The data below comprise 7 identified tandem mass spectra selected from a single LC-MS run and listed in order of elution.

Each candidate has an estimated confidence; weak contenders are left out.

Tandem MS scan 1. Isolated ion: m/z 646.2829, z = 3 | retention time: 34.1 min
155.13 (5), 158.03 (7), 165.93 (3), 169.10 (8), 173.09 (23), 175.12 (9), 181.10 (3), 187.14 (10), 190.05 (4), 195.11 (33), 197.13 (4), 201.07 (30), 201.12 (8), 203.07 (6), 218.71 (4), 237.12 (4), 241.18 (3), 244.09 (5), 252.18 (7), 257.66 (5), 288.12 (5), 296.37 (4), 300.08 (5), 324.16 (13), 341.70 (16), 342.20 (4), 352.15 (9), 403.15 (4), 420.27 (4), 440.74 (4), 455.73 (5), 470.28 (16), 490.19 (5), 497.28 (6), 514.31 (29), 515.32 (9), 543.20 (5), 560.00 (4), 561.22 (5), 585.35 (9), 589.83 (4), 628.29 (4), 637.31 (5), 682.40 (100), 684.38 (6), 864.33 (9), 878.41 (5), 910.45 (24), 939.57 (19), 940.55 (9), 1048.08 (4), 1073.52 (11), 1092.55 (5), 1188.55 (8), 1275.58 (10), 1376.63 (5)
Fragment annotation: y(1)+ +R at 175.12 | y(3)+ +PK[+114.0429] at 514.31 | y(3)++ at 257.66 | y(4)+ +A at 585.35 | y(5)+ +P at 682.40 | y(5)++ at 341.70 | y(6)+ +C[+125.0477] at 910.45 | y(6)++ at 455.73 | y(7)+ +Y at 1073.52 | y(8)+ +D at 1188.55 | y(9)+ +S at 1275.58 | y(10)+ +T at 1376.63 | b(2)+ +TA at 173.09 | b(3)+ +D at 288.12 | b(4)+ +D at 403.15 | b(5)+ +S at 490.19 | b(6)+ +A at 561.22 | b(9)+ +TSD at 864.33 | y(3)-NH3+ at 497.28 | b(6)-H2O+ at 543.20 | PA internal at 169.10 | DS internal at 203.07
Assignment: TADDSATSDYC[+125.0477]PAPK[+114.0429]R, probability 90%

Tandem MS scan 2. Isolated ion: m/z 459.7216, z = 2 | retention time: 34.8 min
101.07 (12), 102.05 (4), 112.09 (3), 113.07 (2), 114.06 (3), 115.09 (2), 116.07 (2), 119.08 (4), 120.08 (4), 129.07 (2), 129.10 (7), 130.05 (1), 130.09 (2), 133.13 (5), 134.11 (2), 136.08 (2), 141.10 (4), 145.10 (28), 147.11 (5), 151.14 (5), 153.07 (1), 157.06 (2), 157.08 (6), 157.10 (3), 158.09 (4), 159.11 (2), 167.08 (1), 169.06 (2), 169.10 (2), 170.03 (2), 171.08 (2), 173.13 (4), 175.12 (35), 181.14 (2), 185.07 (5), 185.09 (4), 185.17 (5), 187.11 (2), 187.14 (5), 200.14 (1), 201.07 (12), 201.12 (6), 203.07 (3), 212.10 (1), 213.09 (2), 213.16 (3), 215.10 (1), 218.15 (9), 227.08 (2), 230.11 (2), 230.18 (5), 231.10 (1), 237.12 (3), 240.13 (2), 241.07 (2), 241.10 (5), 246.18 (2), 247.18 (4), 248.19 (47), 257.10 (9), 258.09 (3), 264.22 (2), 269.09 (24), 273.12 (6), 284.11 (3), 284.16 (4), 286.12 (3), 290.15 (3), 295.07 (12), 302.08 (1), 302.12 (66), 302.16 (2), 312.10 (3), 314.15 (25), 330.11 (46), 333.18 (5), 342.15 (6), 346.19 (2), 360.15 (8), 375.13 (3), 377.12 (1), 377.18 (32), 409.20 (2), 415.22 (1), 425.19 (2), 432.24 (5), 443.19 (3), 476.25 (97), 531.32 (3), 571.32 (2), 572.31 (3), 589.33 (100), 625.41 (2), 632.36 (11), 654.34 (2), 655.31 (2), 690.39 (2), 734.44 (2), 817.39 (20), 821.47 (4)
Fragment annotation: y(1)+ +R at 175.12 | y(2)+ +D at 290.15 | y(3)+ +S at 377.18 | y(4)+ +V at 476.25 | y(5)+ +I at 589.33 | y(6)+ +C[+125.0477] at 817.39 | y(6)++ at 409.20 | b(2)+ +TC[+125.0477] at 330.11 | b(3)+ +I at 443.19 | y(1)-NH3+ at 158.09 | y(2)-NH3+ at 273.12 | y(3)-NH3+ at 360.15 | y(4)-NH3++ at 230.11 | y(5)-H2O+ at 571.32 | y(5)-NH3+ at 572.31 | b(2)-H2O+ at 312.10 | b(3)-H2O+ at 425.19 | a(2)+ at 302.12 | VS-CO internal at 159.11 | VS-H2O internal at 169.10 | IV-CO internal at 185.17 | VS internal at 187.11 | SD internal at 203.07 | IV internal at 213.16 | C[+125.0477]I-CO internal at 314.15 | C[+125.0477]I internal at 342.15 | IVSD internal at 415.22 | imm. R-NH3 at 112.09
Assignment: TC[+125.0477]IVSDR, probability 90%

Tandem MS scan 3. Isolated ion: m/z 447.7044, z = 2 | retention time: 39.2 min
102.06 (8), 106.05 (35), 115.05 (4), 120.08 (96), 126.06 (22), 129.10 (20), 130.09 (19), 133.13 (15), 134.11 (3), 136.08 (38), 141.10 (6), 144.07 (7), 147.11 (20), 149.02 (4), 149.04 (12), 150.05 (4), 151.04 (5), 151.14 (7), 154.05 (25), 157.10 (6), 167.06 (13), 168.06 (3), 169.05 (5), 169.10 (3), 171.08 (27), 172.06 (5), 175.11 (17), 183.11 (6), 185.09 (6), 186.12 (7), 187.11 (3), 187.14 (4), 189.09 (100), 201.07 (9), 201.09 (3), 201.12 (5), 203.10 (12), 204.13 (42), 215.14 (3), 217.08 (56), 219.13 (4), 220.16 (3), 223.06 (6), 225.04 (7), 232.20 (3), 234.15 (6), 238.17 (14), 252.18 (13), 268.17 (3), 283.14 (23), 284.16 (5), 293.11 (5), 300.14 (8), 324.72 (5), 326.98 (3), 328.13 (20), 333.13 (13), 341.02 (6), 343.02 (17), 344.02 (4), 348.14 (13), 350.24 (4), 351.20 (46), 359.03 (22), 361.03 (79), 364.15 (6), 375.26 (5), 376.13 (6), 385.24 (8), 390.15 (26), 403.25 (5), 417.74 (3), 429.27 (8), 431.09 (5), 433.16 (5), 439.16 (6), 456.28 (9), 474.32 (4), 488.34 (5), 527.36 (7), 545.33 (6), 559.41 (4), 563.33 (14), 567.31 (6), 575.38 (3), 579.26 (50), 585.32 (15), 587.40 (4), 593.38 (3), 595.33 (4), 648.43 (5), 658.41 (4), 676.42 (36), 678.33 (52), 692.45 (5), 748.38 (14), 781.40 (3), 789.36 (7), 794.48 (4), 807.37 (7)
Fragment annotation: y(1)+ +K at 147.11 | y(2)+ +G at 204.13 | y(3)+ +F at 351.20 | y(4)+ +C[+125.0477] at 579.26 | y(5)+ +V at 678.33 | y(6)+ +E at 807.37 | b(2)+ +SE at 217.08 | y(1)-H2O+ at 129.10 | y(1)-NH3+ at 130.09 | y(2)-H2O+ at 186.12 | y(2)-NH3+ at 187.11 | y(6)-H2O+ at 789.36 | a(2)+ at 189.09 | C[+125.0477]FG internal at 433.16 | imm. E at 102.06 | imm. F at 120.08
Assignment: SEVC[+125.0477]FGK, probability 90%

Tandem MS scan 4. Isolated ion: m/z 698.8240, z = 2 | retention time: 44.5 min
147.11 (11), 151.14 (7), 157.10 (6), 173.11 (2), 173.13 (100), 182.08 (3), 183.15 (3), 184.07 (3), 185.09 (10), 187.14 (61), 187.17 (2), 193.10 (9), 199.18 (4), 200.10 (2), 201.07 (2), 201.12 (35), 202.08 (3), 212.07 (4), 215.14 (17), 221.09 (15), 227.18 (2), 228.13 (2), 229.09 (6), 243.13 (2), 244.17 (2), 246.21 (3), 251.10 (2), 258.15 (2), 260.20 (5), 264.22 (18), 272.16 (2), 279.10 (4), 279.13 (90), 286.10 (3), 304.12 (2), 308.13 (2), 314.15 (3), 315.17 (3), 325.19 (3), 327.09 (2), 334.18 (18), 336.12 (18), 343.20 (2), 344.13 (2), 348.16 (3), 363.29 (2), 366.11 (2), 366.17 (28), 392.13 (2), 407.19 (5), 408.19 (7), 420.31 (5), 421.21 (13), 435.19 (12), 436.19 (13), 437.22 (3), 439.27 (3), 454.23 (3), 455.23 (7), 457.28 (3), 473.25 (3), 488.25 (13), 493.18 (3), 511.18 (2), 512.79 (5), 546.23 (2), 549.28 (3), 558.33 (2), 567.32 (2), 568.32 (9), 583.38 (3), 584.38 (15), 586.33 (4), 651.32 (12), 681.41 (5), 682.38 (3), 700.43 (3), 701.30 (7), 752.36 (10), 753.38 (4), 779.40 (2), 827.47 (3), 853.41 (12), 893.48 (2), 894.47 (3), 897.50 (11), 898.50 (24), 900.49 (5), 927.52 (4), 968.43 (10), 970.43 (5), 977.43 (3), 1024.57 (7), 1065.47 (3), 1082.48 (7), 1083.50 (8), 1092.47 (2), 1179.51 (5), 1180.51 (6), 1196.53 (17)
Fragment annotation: y(1)+ +K at 147.11 | y(2)+ +I at 260.20 | y(3)+ +C[+125.0477] at 488.25 | y(4)+ +Y at 651.32 | y(5)+ +T at 752.36 | y(6)+ +T at 853.41 | y(7)+ +D at 968.43 | y(8)+ +N at 1082.48 | y(9)+ +N at 1196.53 | b(2)+ +SI at 201.12 | b(3)+ +N at 315.17 | y(9)-NH3+ at 1179.51 | a(2)+ at 173.13 | TTY-H2O internal at 348.16 | TTY internal at 366.17 | TYC[+125.0477] internal at 493.18 | y(9)-NH3+ isotope at 1180.51
Assignment: SINNDTTYC[+125.0477]IK, probability 90%

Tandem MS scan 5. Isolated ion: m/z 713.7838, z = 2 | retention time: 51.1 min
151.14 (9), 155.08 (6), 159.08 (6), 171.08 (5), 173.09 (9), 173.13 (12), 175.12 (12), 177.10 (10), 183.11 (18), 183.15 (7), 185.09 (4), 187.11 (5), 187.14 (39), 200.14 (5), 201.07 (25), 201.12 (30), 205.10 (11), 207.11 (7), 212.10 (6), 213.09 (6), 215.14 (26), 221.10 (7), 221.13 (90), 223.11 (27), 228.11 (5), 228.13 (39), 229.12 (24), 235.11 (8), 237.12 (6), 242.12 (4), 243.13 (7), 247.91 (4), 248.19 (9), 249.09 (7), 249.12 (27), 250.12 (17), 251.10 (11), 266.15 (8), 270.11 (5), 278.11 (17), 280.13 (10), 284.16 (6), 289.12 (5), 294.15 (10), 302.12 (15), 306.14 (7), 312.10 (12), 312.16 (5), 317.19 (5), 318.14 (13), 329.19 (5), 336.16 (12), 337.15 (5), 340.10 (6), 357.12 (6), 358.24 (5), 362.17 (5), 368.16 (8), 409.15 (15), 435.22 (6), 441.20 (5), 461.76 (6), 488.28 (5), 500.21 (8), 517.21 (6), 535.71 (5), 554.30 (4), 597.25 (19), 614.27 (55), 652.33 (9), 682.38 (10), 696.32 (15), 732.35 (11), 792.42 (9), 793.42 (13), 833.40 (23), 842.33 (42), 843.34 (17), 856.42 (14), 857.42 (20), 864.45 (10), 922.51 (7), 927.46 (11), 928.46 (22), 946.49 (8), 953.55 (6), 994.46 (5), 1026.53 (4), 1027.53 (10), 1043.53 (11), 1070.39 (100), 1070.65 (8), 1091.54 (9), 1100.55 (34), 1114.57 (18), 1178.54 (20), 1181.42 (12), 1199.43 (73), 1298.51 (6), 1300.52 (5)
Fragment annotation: y(1)+ +R at 175.12 | y(3)+ +NC[+125.0477] at 517.21 | y(4)+ +P at 614.27 | y(5)+ +C[+125.0477] at 842.33 | y(6)+ +C[+125.0477] at 1070.39 | y(7)+ +E at 1199.43 | y(8)+ +V at 1298.51 | b(3)+ +GAV at 228.13 | y(4)-NH3+ at 597.25 | y(7)-H2O+ at 1181.42 | a(3)+ at 200.14
Assignment: GAVEC[+125.0477]C[+125.0477]PNC[+125.0477]R, probability 90%

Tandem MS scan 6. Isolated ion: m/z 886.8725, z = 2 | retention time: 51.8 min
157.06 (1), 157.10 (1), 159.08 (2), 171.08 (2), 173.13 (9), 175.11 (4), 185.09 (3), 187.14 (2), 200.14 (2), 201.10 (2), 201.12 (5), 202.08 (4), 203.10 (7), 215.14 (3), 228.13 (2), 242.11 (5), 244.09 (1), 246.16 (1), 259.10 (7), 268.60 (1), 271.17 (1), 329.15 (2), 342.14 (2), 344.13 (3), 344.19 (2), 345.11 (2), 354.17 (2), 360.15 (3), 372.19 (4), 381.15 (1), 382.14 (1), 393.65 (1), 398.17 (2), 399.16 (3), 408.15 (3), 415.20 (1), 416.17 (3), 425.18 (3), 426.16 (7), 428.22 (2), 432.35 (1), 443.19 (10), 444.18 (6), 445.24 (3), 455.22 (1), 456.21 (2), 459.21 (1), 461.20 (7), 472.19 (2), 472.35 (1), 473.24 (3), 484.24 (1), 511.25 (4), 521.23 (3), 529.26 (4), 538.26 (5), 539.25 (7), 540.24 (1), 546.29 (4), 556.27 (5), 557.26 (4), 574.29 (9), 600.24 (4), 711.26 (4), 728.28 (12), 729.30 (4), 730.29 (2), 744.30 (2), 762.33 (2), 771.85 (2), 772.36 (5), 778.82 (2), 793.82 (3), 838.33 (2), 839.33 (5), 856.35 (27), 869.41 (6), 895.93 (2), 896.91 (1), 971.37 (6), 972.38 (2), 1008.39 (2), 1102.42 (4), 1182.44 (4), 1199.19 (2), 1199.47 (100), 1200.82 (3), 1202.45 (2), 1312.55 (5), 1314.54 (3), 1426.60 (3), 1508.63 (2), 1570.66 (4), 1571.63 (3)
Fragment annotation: y(4)+ at 728.28 | y(5)+ +Q at 856.35 | y(6)+ +D at 971.37 | y(7)+ +M at 1102.42 | y(8)+ +P at 1199.47 | y(8)++ at 600.24 | y(9)+ +I at 1312.55 | y(10)+ +N at 1426.60 | y(12)+ +GS at 1570.66 | b(2)+ +TT at 203.10 | b(5)+ +GSN at 461.20 | b(6)+ +I at 574.29 | y(4)-NH3+ at 711.26 | y(5)-NH3+ at 839.33 | y(8)-NH3+ at 1182.44 | b(2)-H2O+ at 185.09 | b(3)-H2O+ at 242.11 | b(4)-H2O+ at 329.15 | b(5)-H2O+ at 443.19 | b(6)-H2O+ at 556.27 | b(6)-NH3+ at 557.26 | a(2)+ at 175.11 | a(6)+ at 546.29 | TG internal at 159.08 | NI-CO internal at 200.14 | SN internal at 202.08 | NI internal at 228.13 | DQ internal at 244.09 | GSN internal at 259.10 | PMD internal at 344.13 | TGSN internal at 360.15 | GSNI internal at 372.19 | PMDQ internal at 472.19
Assignment: TTGSNIPMDQPC[+125.0477]C[+125.0477]R, probability 90%

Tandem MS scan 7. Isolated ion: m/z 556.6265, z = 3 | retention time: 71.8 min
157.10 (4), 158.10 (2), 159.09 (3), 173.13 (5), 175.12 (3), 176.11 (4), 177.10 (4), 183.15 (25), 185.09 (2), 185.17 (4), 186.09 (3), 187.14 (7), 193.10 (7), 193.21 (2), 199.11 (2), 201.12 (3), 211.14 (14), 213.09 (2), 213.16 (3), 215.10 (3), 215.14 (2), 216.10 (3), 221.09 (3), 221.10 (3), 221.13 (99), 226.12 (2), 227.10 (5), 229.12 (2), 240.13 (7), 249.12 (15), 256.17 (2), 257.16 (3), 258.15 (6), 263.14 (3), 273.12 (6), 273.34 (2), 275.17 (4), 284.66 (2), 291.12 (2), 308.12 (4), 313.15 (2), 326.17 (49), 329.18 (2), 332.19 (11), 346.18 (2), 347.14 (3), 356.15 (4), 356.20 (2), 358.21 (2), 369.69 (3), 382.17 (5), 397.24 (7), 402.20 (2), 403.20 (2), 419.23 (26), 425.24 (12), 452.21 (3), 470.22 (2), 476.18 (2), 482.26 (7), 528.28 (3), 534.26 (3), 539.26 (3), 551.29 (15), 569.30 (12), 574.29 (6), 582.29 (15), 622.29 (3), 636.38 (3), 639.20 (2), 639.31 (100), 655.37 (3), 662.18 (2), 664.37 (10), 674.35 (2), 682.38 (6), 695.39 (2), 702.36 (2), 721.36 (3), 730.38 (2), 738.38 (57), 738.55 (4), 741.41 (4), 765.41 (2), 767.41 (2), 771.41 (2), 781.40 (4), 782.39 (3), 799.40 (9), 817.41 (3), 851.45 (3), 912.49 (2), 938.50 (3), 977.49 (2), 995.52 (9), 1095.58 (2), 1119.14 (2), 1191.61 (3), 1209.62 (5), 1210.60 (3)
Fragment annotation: y(2)+ +QK at 275.17 | y(3)+ +G at 332.19 | y(4)+ +S at 419.23 | y(5)+ +Y at 582.29 | y(6)+ +G at 639.31 | y(7)+ +V at 738.38 | y(7)++ at 369.69 | y(9)+ +SI at 938.50 | y(10)+ +G at 995.52 | y(12)+ +DV at 1209.62 | b(2)+ +TF at 249.12 | b(5)+ +PLD at 574.29 | b(7)+ +VG at 730.38 | b(8)+ +S at 817.41 | y(2)-H2O+ at 257.16 | y(2)-NH3+ at 258.15 | y(4)-NH3+ at 402.20 | y(6)-NH3+ at 622.29 | y(12)-H2O+ at 1191.61 | b(8)-H2O+ at 799.40 | b(9)-H2O+ at 912.49 | a(2)+ at 221.13 | VG internal at 157.10 | SI-CO internal at 173.13 | PL-CO internal at 183.15 | IV-CO internal at 185.17 | GQ internal at 186.09 | SI internal at 201.12 | PL internal at 211.14 | IV internal at 213.16 | DV internal at 215.10 | LD internal at 229.12 | SGQ internal at 273.12 | GYS internal at 308.12 | PLD internal at 326.17 | FPL internal at 358.21 | PLDV internal at 425.24 | PLDVG internal at 482.26 | PLDVGS internal at 569.30
Assignment: TFPLDVGSIVGYSGQK, probability 99%
Molecular formula: C76H118N18O24

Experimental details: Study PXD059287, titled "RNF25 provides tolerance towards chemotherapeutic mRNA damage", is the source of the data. The origin of the sample is Homo sapiens. Recorded for this sample: strain: HAP1; material: cells; dose: 5 µM; time: 4 hours; extract: diGly (ubiquitin remnant) peptide enrichment. The digesting enzyme was trypsin. Peptides were fragmented with HCD and the spectra were recorded on Q Exactive Plus.